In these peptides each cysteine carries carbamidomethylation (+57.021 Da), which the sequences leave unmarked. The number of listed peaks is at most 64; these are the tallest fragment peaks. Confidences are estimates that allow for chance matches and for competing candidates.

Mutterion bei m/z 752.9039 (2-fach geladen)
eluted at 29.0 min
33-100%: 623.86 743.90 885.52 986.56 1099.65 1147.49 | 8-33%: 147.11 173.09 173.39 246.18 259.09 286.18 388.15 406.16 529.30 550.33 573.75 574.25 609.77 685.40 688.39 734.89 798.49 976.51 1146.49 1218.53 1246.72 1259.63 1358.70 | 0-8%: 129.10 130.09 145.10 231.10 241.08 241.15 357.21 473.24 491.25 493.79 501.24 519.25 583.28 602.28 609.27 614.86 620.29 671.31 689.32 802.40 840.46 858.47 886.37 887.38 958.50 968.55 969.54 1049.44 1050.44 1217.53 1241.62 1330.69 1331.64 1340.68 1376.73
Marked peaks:
147.11,y1
246.18,y2
529.30,y5
685.40,y6
798.49,y7
885.52,y8
986.56,y9
493.79,y9^2
1099.65,y10
550.33,y10^2
1246.72,y11
623.86,y11^2
688.39,y12^2
259.09,b2
406.16,b3
519.25,b4
620.29,b5
976.51,b8
1259.63,b11
1358.70,b12
129.10,y1-H2O
130.09,y1-NH3
357.21,y3-H2O
968.55,y9-H2O
969.54,y9-NH3
614.86,y11-H2O^2
241.08,b2-H2O
388.15,b3-H2O
501.24,b4-H2O
602.28,b5-H2O
689.32,b6-H2O
802.40,b7-H2O
958.50,b8-H2O
1241.62,b11-H2O
1340.68,b12-H2O
231.10,a2
491.25,a4
743.90,prec-H2O^2
Best candidate: EEFLTSIRPGEVK
Estimated confidence: 99%
Not ruled out: -
Modifications: none | Chemical formula: C67H109N17O22 | Monoisotopic mass: 1503.7933 Da | Intensity explained: 72% | Taxon: Ferrimicrobium acidiphilum | Observed mass: 1503.793 Da | Stretches of unproven order: P9-E11

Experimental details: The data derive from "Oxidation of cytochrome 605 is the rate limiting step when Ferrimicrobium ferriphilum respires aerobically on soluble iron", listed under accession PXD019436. The analysed material came from Ferrimicrobium acidiphilum DSM 19497. Sample details: run type: fraction series; strain: DSM 19497; material: cells; fraction: basic reverse phase fraction 08. The proteins had been digested by trypsin. MS instrument: Orbitrap Fusion | fragmentation: HCD.